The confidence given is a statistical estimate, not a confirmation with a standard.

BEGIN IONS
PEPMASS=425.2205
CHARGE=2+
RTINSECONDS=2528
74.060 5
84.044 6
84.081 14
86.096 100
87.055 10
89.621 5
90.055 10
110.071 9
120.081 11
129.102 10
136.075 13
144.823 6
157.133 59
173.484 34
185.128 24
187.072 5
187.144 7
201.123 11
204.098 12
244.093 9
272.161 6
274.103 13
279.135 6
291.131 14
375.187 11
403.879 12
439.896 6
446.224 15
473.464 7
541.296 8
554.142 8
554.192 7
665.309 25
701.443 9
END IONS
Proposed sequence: ALSSSLSNA
Reliability: 0.99
Modifications: none | Chemical formula: C34H60N10O15 | Theoretical neutral mass: 848.4240 Da | Bonds covered: 6 of 8 | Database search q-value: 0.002 | Species: Homo sapiens
Marked peaks: 86.096 is immonium L/I, 87.055 is immonium N, 90.055 is y1, 157.133 is a2, 185.128 is b2, 187.072 is y2-NH3, 201.123 is internal-LS, 204.098 is y2, 272.161 is b3, 274.103 is y3-NH3, 291.131 is y3, 375.187 is internal-LSSS, 446.224 is b5, 541.296 is b6-H2O, 665.309 is y7

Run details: Material from Homo sapiens was analysed. Experimental condition: run type: fraction series; strain: SK-N-MC expressing HLA-A*02:01; material: cells; health: Ewing sarcoma; treatment: untreated; extract: HLA class I peptides (bb7.2 immunoprecipitation); fraction: 1. The peptides under study were measured in the absence of a protease digestion step. The mass spectrometer used for acquisition was Orbitrap Fusion.